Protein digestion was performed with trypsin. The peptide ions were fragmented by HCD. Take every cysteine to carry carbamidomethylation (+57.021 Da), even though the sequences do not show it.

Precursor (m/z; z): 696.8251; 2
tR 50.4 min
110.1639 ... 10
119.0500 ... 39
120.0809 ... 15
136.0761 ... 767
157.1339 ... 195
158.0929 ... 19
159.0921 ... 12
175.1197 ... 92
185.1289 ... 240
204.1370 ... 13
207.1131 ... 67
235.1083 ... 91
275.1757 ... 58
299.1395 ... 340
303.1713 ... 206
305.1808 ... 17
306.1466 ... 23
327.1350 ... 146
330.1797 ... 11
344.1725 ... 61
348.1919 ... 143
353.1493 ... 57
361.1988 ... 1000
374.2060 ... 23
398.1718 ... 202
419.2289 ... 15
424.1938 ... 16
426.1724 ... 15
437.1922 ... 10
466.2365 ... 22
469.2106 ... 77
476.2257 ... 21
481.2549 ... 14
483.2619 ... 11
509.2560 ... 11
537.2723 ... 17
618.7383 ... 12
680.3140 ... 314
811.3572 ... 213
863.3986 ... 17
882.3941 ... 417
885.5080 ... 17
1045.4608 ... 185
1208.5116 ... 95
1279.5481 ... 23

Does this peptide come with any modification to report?
No, none to report.

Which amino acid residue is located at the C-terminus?
Arginine [R].

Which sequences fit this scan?
IAYYAMGFDWR (almost certain)

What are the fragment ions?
{"y1": 175.1197, "y2": 361.1988, "y3": 476.2257, "y5": 680.3140, "y6": 811.3572, "y7": 882.3941, "y8": 1045.4608, "y9": 1208.5116, "y10": 1279.5481, "b2": 185.1289, "b3": 348.1919, "y1-NH3": 158.0929, "y2-NH3": 344.1725, "b3-H2O": 330.1797, "a2": 157.1339, "internal AY-CO": 207.1131, "internal AY": 235.1083, "internal YY-CO": 299.1395, "internal YY": 327.1350, "internal AYY": 398.1718, "internal AYYA": 469.2106, "immonium F": 120.0809, "immonium Y": 136.0761, "immonium W": 159.0921}

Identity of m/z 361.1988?
At m/z 361.1988 the ion is y2, which denotes the last 2 residues (WR), charge 1+.

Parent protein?
G-protein coupled receptor 183 (GPR183, P32249), residues 88 to 98.

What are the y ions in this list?
y1, y2, y3, y5, y6, y7, y8, y9 and y10.